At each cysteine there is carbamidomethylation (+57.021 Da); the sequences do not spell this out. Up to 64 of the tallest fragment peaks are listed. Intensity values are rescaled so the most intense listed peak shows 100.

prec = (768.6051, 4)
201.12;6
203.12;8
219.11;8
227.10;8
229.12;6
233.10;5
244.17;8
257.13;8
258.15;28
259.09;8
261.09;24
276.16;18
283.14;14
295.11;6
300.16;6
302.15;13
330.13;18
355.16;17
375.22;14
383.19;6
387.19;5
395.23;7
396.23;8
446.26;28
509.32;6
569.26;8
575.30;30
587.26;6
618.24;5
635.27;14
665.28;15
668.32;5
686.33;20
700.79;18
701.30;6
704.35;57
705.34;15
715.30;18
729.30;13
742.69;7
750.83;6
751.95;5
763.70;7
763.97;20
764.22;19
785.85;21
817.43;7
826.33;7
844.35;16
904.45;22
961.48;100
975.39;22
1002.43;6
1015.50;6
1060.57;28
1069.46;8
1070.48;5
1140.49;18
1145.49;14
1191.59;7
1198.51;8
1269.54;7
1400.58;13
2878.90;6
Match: GIMEGEYDHLPEQAFYMVGSIEEAVEK
Estimated confidence: high
Mods: none
Formula: C136H203N31O46S2
Calculated mass: 3070.3940 Da
Precursor error: -0.9 ppm
Bonds covered: 12 of 26
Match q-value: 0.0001
Assignments:
y2: 276.16
y3: 375.22
y4: 446.26
y5: 575.30
y6: 704.35
y7: 817.43
y8: 904.45
y9: 961.48
y11: 1191.59
b3: 302.15
b10: 1145.49
b14++: 785.85
y2-H2O: 258.15
y6-H2O: 686.33
int(SI): 201.12
int(AF): 219.11
int(PE): 227.10
int(VE): 229.12
int(ME-CO): 233.10
int(EE): 259.09
int(ME): 261.09
int(YM): 295.11
int(EAV): 300.16
int(EEA): 330.13
int(PEQ): 355.16

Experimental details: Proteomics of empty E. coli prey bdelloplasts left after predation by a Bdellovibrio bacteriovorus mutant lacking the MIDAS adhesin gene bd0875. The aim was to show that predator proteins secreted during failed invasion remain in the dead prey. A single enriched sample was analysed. Conditions of this sample: organism: Escherichia coli prey with Bdellovibrio bacteriovorus predator; strain: B. bacteriovorus HD100 Δbd0875 on E. coli S17-1; material: empty bdelloplasts enriched by Percoll gradient; genotype: predator deletion of bd0875 (MIDAS adhesin). The enzyme used for digestion was trypsin. Spectra from Q Exactive, fragmentation method HCD.